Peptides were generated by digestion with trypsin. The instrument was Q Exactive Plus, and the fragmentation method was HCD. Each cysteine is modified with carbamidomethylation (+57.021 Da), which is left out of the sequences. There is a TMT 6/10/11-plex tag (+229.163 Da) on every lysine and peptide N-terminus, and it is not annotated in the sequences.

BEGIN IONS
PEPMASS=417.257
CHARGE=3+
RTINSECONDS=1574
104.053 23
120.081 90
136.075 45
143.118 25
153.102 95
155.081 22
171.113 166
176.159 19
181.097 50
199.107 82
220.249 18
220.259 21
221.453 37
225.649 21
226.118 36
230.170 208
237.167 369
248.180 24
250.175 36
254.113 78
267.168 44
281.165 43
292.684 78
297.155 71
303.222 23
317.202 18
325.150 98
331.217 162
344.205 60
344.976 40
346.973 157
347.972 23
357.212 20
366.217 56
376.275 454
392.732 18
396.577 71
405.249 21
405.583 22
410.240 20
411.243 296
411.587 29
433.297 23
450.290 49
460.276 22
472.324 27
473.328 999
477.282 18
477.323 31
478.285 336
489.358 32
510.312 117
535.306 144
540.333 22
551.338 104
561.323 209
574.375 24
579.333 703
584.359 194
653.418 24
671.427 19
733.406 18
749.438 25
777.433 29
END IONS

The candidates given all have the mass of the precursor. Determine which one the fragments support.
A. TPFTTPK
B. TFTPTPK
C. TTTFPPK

(B)

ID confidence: 0.99
Peak labels: y1 376.275, y2 473.328, y2++ 237.167, y3 574.375, y4 671.427, y6++ 460.276, b1 331.217, b2 478.285, b3 579.333, b5 777.433, y4-H2O 653.418, b3-H2O 561.323, a1 303.222, a2 450.290, a3 551.338, a5 749.438, int TP-CO 171.113, int TP-H2O 181.097, int TP 199.107, Imm-F 120.081, intact tag 230.170